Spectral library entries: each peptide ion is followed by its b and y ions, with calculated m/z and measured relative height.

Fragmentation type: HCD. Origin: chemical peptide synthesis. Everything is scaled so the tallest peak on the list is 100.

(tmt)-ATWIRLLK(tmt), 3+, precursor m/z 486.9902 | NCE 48
301.207 = 45 b1
376.276 = 78 y1
379.776 = 3 y4^2
402.255 = 100 b2
429.263 = 20 b5^2
436.318 = 2 y5^2
485.805 = 3 b6^2
489.360 = 55 y2
529.358 = 3 y6^2
542.347 = 4 b7^2
579.882 = 4 y7^2
588.334 = 64 b3
602.444 = 29 y3
701.418 = 16 b4

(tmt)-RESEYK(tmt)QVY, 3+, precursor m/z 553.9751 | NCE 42
182.081 = 52 y1
193.639 = 20 b1^2
258.161 = 16 b2^2
281.150 = 8 y2
301.677 = 11 b3^2
366.198 = 47 b4^2
386.271 = 41 b1
447.730 = 16 b5^2
515.314 = 9 b2
602.346 = 9 b3
626.359 = 100 b6^2
690.388 = 53 b7^2
731.389 = 54 b4
766.466 = 21 y4
894.452 = 76 b5
929.529 = 10 y5
1274.647 = 5 y8

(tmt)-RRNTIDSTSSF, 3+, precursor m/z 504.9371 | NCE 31
166.086 = 96 y1
253.118 = 42 y2
328.711 = 1 b3^2
340.150 = 1 y3
379.235 = 1 b4^2
435.777 = 3 b5^2
493.291 = 100 b6^2
536.807 = 12 b7^2
587.331 = 32 b8^2
630.847 = 56 b9^2
674.363 = 55 b10^2

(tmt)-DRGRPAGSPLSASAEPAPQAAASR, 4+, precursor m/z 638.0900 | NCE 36
175.119 = 5 y1
262.151 = 3 y2
302.164 = 1 y6^2
333.188 = 5 y3
345.197 = 3 b1
350.690 = 81 y7^2
375.211 = 2 b9^3
386.209 = 4 y8^2
404.225 = 12 y4
412.905 = 4 b10^3
434.735 = 11 y9^2
441.916 = 10 b11^3
465.595 = 10 b12^3
475.262 = 35 y5
494.606 = 16 b13^3
501.298 = 1 b2
513.786 = 1 b8^2
518.285 = 5 b14^3
561.299 = 19 b15^3
593.650 = 4 b16^3
603.321 = 19 y6
617.329 = 1 b17^3
618.854 = 10 b10^2
662.370 = 13 b11^2
697.889 = 21 b12^2
700.374 = 100 y7
714.421 = 2 b4
741.405 = 29 b13^2
771.411 = 15 y8
776.923 = 43 b14^2
841.445 = 92 b15^2
868.464 = 79 y9
889.971 = 7 b16^2
925.490 = 19 b17^2
997.506 = 5 y10
1068.543 = 2 y11

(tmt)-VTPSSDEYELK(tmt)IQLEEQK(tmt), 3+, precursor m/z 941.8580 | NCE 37
329.239 = 100 b1
376.276 = 41 y1
430.286 = 81 b2
504.334 = 33 y2
614.371 = 6 b4
633.377 = 26 y3
701.403 = 3 b5
737.456 = 10 y8^2
762.419 = 25 y4
793.998 = 15 y9^2
816.430 = 23 b6
854.464 = 31 b11^2
858.519 = 6 y10^2
875.504 = 25 y5
911.006 = 12 b12^2
940.051 = 6 y11^2
945.473 = 13 b7
975.035 = 14 b13^2
1003.562 = 23 y6
1004.572 = 20 y12^2
1031.577 = 4 b14^2
1062.085 = 2 y13^2
1096.099 = 5 b15^2
1105.601 = 2 y14^2
1108.536 = 4 b8
1116.646 = 20 y7
1149.117 = 2 y15^2
1160.620 = 3 b16^2
1197.644 = 16 y16^2
1224.649 = 2 b17^2
1237.579 = 10 b9
1248.168 = 9 y17^2
1350.663 = 5 b10
1473.904 = 2 y8
1586.988 = 2 y9

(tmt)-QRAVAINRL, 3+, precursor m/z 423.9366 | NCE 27
132.102 = 11 y1
257.669 = 83 b2^2
258.169 = 24 y4^2
293.187 = 11 b3^2
293.687 = 8 y5^2
342.721 = 15 b4^2
343.221 = 9 y6^2
358.229 = 14 b1
378.240 = 33 b5^2
378.740 = 32 y7^2
402.246 = 44 y3
434.782 = 32 b6^2
491.803 = 52 b7^2
515.330 = 47 y4
586.367 = 100 y5
685.436 = 23 y6
756.473 = 23 y7